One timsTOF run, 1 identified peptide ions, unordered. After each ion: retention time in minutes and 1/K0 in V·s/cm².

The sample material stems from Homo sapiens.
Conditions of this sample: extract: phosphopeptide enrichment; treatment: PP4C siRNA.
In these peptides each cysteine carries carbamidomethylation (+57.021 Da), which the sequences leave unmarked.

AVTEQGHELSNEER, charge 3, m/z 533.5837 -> 1/K0 0.786, RT 9.5 min